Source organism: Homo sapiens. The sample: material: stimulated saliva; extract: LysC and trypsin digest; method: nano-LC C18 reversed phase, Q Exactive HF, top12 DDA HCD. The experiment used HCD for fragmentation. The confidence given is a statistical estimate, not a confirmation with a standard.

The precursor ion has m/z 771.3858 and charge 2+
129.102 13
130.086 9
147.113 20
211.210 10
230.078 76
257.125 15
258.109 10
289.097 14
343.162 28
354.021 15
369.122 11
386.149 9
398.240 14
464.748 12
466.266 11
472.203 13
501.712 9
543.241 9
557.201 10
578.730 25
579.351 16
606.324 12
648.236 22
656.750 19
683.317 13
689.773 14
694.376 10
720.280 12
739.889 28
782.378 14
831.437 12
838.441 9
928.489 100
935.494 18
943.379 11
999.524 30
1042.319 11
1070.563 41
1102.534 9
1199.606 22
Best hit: DNLEAAPHDIGYVK
How sure: 99%
Modified residues: none
Molecular formula: C68H104N18O23
Calculated monoisotopic mass: 1540.7522 Da
Mass error: +3.2 ppm
Source protein: N-acetyl-D-glucosamine kinase (NAGK, Q9UJ70)
Location: 172-185
Order taken from the database: D1-N2, G11-V13
Assigned peaks: y8 at 928.49, b2 at 230.08, y10 at 1070.56, y9 at 999.52, b3 at 343.16, y11 at 1199.61, y1 at 147.11, y5 at 579.35, internal-PHDIGY at 683.32, y1-H2O at 129.10, b4 at 472.20, y8++ at 464.75, y7 at 831.44, y4 at 466.27, y6 at 694.38, b5 at 543.24, y1-NH3 at 130.09